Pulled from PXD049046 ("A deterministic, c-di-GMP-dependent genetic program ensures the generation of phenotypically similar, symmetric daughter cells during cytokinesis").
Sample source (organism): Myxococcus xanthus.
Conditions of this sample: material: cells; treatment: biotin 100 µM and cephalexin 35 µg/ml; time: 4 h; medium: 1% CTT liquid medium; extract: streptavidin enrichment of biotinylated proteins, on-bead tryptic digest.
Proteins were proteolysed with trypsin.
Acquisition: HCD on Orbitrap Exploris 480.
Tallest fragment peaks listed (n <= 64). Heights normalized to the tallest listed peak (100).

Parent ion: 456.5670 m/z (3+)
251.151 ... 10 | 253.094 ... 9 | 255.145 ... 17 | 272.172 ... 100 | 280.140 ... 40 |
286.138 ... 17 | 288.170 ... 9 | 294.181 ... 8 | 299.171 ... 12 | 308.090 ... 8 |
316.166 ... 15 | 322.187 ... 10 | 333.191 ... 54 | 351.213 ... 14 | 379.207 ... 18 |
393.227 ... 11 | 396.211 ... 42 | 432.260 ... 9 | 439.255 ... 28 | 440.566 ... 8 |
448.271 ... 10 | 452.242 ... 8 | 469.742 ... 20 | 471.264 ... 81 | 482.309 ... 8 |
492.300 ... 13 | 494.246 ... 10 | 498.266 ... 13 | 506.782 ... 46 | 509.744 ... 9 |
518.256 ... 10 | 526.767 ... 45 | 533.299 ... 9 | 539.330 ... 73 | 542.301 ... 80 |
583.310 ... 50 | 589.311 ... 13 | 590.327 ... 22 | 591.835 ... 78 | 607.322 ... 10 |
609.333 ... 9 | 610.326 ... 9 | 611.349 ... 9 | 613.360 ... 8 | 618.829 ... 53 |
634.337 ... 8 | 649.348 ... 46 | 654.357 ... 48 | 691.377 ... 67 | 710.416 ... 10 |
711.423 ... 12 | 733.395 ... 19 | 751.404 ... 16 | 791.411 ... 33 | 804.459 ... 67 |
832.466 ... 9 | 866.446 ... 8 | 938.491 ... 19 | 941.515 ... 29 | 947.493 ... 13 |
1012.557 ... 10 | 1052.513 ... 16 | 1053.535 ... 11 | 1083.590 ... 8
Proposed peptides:
- MAINFHDGPLPR - 99%
Modified residues: none
Formula: C61H94N18O16S
Theoretical neutral mass: 1366.6816 Da
Error: -1.8 ppm
Bonds covered: 9 of 11
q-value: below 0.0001
Neutral mass: 1366.679 Da
Assigned peaks: 272.17 is y2 | 482.31 is y4 | 539.33 is y5 | 654.36 is y6 | 791.41 is y7 | 396.21 is y7++ | 938.49 is y8 | 469.74 is y8++ | 526.77 is y9++ | 583.31 is y10++ | 618.83 is y11++ | 316.17 is b3 | 255.15 is y2-NH3 | 518.26 is y9-NH3++ | 288.17 is a3 | 299.17 is int AIN
Likely also present: ADVAAHITGTVWK (3+), giving 286.14 is b3 | 333.19 is y2 | 432.26 is y3 | 590.33 is y5 | 691.38 is y6 | 804.46 is y7 | 941.52 is y8 | 1012.56 is y9 | 1083.59 is y10